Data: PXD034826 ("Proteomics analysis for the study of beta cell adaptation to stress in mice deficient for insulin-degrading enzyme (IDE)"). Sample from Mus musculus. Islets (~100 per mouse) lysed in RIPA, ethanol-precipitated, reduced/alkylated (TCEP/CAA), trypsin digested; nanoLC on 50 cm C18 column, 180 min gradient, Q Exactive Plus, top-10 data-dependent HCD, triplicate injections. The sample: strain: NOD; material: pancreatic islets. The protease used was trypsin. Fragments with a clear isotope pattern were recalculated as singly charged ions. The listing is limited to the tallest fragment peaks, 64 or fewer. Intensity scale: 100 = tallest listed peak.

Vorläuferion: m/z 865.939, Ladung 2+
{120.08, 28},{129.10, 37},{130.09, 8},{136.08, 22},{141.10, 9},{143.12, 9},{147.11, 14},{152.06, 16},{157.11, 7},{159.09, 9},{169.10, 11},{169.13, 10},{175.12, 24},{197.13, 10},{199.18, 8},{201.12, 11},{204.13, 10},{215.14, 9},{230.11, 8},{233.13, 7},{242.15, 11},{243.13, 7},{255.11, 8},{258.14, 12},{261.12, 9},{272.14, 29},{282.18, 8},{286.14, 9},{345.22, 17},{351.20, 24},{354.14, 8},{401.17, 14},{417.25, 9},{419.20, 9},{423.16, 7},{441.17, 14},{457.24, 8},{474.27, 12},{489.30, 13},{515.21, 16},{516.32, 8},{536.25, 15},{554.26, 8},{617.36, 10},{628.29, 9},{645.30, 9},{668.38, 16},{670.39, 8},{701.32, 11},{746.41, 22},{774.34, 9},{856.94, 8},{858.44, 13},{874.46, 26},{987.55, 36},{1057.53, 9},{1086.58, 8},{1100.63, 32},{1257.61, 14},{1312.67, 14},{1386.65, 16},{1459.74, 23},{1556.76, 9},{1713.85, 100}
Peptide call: RDFPEEVAIAEELGR - 0.99
Modified residues: none | Matched intensity: 28% | Bond coverage: 8 of 14
Peak labels:
175.12 → y1
345.22 → y3
474.27 → y4
1086.58 → y10
1312.67 → y12
1459.74 → y13
272.14 → b2
419.20 → b3
645.30 → b5
774.34 → b6
1057.53 → b9
1257.61 → b11
1386.65 → b12
1556.76 → b14
157.11 → y1-H2O
457.24 → y4-NH3
255.11 → b2-NH3
856.94 → parent-H2O++
120.08 → imm F